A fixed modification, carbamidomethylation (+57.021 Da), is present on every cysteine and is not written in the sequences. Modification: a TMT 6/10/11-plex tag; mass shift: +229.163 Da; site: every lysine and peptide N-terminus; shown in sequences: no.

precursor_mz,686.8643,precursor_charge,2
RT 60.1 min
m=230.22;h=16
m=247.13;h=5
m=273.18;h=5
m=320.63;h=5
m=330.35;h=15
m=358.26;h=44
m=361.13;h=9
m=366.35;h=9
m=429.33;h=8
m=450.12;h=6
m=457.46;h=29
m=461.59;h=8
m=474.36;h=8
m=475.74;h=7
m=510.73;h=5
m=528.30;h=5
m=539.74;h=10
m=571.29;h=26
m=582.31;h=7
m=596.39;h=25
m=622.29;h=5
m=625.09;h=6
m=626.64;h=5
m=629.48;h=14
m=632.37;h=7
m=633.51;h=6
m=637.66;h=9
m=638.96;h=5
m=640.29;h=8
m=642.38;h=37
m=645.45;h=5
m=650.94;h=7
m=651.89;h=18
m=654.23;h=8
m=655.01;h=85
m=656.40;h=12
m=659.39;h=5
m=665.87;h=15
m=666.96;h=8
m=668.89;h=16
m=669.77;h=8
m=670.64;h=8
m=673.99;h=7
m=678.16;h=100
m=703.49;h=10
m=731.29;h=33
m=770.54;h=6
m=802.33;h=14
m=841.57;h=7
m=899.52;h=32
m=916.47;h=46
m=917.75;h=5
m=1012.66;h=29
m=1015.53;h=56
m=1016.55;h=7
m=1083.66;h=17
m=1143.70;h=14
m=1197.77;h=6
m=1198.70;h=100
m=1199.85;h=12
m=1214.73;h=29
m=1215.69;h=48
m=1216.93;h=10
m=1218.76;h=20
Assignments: y_3 = 361.13; y_4 = 474.36; y_6 = 642.38; y_7 = 802.33; y_8 = 916.47; y_9 = 1015.53; b_1 = 358.26; b_2 = 457.46; b_3 = 571.29; b_4 = 731.29; b_6 = 899.52; b_7 = 1012.66; b_8 = 1083.66; b_9 = 1198.70; y_5-NH3 = 528.30; a_1 = 330.35; a_2 = 429.33; a_4 = 703.49; p-H2O++ = 678.16; y_9 isotope = 1016.55; b_9 isotope = 1199.85
Leading candidate: QVNCPALADR (0.99)
PTMs: only the fixed ones
Molecular formula: C54[13C]4H98N17[15N]O18S
Mass error: +0.6 ppm
Explained intensity: 55%
Backbone bonds with an ion: 8 of 9
Protein: Uncharacterized protein (PAPYR_8934, A0ABQ8UE79)
Taxon: Paratrimastix pyriformis

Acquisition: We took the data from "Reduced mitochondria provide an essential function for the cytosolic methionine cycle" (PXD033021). Species: Paratrimastix pyriformis. enzyme=trypsin. Spectra were recorded on Orbitrap Fusion using CID fragmentation. Fragments were measured at unit resolution, so match them within 0.5 m/z.